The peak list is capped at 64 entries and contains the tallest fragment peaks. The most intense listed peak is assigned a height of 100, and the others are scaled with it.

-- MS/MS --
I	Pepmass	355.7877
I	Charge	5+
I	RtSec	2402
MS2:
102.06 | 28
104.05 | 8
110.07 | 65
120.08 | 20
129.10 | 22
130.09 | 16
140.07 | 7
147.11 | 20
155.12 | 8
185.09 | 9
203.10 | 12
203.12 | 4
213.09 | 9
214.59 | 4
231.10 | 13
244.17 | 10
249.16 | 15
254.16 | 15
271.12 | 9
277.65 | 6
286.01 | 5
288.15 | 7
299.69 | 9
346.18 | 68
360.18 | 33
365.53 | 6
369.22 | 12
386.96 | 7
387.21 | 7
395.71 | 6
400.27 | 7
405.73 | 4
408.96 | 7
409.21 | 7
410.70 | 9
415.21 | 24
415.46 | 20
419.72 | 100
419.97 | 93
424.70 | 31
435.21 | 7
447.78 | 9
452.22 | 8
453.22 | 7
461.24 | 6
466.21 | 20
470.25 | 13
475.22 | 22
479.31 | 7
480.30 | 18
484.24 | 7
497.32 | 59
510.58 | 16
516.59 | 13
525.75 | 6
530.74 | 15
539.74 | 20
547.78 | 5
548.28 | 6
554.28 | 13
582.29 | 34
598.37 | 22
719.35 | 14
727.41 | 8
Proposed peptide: VMRFFHETETPRPK
Match probability: 0.99
Lower-ranked matches: none
Modified residues: none
Chemical formula: C80H123N23O21S
Calculated monoisotopic mass: 1773.8985 Da
Share of listed intensity explained: 36%
Cleavages seen: 7 of 13
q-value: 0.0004
Protein: NADH dehydrogenase [ubiquinone] 1 alpha subcomplex subunit 6 (Ndufa6, Q9CQZ5)
Residues: 106-119
Protein's organism: Mus musculus
Measured neutral mass: 1773.902 Da
Peak labels:
m/z 147.11: y(1)
m/z 244.17: y(2)
m/z 400.27: y(3)
m/z 497.32: y(4)
m/z 249.16: y(4)++
m/z 598.37: y(5)
m/z 299.69: y(5)++
m/z 727.41: y(6)
m/z 547.78: y(9)++
m/z 365.53: y(9)+++
m/z 129.10: y(1)-H2O
m/z 130.09: y(1)-NH3
m/z 479.31: y(4)-H2O
m/z 480.30: y(4)-NH3
m/z 470.25: y(8)-H2O++
m/z 203.12: a(2)
m/z 582.29: int(MRFF)
m/z 102.06: imm(E)
m/z 104.05: imm(M)
m/z 110.07: imm(H)
m/z 120.08: imm(F)
m/z 548.28: y(9)++ isotope

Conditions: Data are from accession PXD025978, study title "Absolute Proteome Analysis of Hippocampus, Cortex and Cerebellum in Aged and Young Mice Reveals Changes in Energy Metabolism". The sample material stems from Mus musculus. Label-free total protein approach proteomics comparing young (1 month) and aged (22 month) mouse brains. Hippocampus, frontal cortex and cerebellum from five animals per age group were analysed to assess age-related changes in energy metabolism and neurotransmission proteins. Sample details: strain: C57BL/10J; extract: SDS lysate, MED FASP LysC and trypsin digest. Proteins were subjected to digestion with trypsin. Spectra were recorded on Q Exactive HF using HCD fragmentation.